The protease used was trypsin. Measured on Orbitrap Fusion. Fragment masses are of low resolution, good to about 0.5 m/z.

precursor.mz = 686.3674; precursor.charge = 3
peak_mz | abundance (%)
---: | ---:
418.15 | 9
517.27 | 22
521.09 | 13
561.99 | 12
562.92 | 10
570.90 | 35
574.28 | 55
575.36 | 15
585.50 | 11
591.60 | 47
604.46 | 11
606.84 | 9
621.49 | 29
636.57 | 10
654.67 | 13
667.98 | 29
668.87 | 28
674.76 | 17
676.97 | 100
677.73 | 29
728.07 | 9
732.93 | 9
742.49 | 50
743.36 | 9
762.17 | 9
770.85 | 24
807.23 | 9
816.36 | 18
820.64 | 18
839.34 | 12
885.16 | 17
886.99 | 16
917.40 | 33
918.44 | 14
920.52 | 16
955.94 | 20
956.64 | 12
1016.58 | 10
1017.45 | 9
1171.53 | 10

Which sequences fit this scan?
QRLEISNEAVTEIGVEAAK (secure)

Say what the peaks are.
y_4 (418.15) | y_5 (517.27) | b_9++ (521.09) | b_10-H2O++ (561.99) | b_10++ (570.90) | y_6 (574.28) | y_6 isotope (575.36) | b_11++ (621.49) | b_12-H2O++ (676.97) | b_13++ (742.49) | b_14++ (770.85) | y_8 (816.36) | b_15++ (820.64) | b_16++ (885.16) | y_17++ (886.99) | y_9 (917.40) | y_9 isotope (918.44) | b_17++ (920.52) | b_18++ or y_18-H2O++ (955.94) | y_10 (1016.58)

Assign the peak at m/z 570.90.
m/z 570.90: b_10++, the first 10 residues (QRLEISNEAV), charge 2+.